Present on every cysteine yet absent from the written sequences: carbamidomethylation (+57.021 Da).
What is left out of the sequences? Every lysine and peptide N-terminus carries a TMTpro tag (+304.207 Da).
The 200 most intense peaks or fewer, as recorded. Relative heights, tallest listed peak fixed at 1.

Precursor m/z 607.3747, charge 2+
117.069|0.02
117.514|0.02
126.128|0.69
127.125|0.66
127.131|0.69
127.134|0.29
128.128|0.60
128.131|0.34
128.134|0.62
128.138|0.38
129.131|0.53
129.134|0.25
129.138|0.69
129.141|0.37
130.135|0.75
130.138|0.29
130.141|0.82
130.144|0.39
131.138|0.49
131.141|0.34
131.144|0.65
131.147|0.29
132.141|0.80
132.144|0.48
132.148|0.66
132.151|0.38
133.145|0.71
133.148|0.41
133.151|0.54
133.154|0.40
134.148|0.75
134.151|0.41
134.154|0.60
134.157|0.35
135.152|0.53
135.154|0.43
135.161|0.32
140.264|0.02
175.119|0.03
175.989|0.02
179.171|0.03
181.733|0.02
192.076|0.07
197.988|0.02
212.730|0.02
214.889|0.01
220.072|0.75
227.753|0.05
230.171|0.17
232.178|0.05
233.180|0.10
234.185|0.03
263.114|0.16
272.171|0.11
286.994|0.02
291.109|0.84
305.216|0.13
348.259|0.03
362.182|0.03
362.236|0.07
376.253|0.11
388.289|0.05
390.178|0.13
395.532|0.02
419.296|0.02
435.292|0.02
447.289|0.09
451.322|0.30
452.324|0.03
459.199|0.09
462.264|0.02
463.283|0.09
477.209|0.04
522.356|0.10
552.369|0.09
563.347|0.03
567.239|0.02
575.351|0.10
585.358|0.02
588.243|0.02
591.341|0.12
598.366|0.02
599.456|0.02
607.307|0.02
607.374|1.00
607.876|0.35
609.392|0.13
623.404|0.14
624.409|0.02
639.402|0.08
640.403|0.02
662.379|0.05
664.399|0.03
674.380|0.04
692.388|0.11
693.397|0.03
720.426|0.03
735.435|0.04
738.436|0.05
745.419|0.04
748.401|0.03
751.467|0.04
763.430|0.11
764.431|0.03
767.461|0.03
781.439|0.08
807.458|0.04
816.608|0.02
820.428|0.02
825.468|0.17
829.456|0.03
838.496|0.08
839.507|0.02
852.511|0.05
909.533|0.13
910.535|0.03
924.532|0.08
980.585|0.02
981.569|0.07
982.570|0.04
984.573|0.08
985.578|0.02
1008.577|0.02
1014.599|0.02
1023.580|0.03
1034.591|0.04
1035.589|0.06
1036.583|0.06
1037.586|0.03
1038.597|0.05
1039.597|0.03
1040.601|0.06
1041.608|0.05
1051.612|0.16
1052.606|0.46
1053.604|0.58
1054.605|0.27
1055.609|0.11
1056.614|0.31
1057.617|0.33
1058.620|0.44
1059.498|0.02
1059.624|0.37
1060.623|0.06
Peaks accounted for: 451.322 is y1 +K; 522.356 is y2 +A; 623.404 is y3 +T; 751.467 is y5 +AG; 838.496 is y6 +S; 376.253 is b1 +A; 463.283 is b2 +S; 591.341 is b4 +AG; 692.388 is b5 +T; 763.430 is b6 +A; 674.380 is b5-H2O; 745.419 is b6-H2O; 348.259 is a1; 435.292 is a2; 563.347 is a4; 664.399 is a5; 735.435 is a6; 598.366 is precursor-H2O^2; 607.374 is precursor^2; 305.216 is whole tag; 126.128 is reporter; 127.125 is reporter; 127.131 is reporter; 127.134 is reporter; 128.128 is reporter; 128.131 is reporter; 128.134 is reporter; 128.138 is reporter; 129.131 is reporter; 129.134 is reporter; 129.138 is reporter; 129.141 is reporter; 130.135 is reporter; 130.138 is reporter; 130.141 is reporter; 130.144 is reporter; 131.138 is reporter; 131.141 is reporter; 131.144 is reporter; 131.147 is reporter; 132.141 is reporter; 132.144 is reporter; 132.148 is reporter; 132.151 is reporter; 133.145 is reporter; 133.148 is reporter; 133.151 is reporter; 133.154 is reporter; 134.148 is reporter; 134.151 is reporter; 134.154 is reporter; 134.157 is reporter; 135.152 is reporter; 135.154 is reporter; 135.161 is reporter; 452.324 is y1 isotope; 607.876 is precursor^2 isotope; 624.409 is y3 isotope; 693.397 is b5 isotope; 764.431 is b6 isotope; 839.507 is y6 isotope
Candidate: ASAGTAK, 0.90
Mods: only the fixed ones | Monoisotopic mass: 1212.7323 Da | Mass error: +2.1 ppm | Matched intensity: 72% | From protein: Superkiller complex protein 3 (SKIC3, Q6PGP7) | Order taken from the database: A3-G4

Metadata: Source species: Homo sapiens. Sample details: material: cells. Cleaved with trypsin. MS2 fragmentation method: HCD.